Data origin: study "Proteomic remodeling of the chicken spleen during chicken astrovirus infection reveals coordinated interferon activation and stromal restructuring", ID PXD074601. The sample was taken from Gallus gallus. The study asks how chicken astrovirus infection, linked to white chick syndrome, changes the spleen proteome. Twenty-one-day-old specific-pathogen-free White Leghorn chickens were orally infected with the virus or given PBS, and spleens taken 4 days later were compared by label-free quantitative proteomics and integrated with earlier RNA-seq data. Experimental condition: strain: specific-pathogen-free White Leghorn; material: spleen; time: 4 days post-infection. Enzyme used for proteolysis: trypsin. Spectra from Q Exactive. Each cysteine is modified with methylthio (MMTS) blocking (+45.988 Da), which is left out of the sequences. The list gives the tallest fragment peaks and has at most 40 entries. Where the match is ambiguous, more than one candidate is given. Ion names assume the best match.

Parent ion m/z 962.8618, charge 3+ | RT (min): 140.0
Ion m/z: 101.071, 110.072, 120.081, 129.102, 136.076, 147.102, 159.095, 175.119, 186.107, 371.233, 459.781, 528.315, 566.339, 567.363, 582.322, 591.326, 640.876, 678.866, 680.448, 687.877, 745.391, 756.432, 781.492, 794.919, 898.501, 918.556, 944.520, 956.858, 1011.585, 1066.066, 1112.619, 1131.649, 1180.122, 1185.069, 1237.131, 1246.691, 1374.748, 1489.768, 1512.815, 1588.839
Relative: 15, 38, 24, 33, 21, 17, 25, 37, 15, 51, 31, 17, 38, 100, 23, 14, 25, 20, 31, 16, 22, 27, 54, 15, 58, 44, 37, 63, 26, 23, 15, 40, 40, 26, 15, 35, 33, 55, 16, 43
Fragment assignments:
101.071: imm. Q
110.072: imm. H
175.119: y1
371.233: y3
459.781: y8^2+
528.315: b5
566.339: y11^2+
567.363: y5
591.326: b12-H2O^2+
640.876: b13-H2O^2+
678.866: y13-H2O^2+
680.448: y6
687.877: y13^2+
745.391: y14^2+
756.432: b7
781.492: y7
794.919: y15^2+
898.501: b9
918.556: y8
956.858: prec-H2O^3+
1011.585: b10
1066.066: y21^2+
1112.619: b11
1131.649: y11
1180.122: y23^2+
1246.691: y12
1374.748: y13
1489.768: y14
1512.815: b15
1588.839: y15
Match: KGQTIIDAALTSVVDQDGGVHTLPVPVR [very strong]
Molecular formula: C126H212N36O41 | Intensity explained: 81% | Backbone bonds with an ion: 16 of 27 | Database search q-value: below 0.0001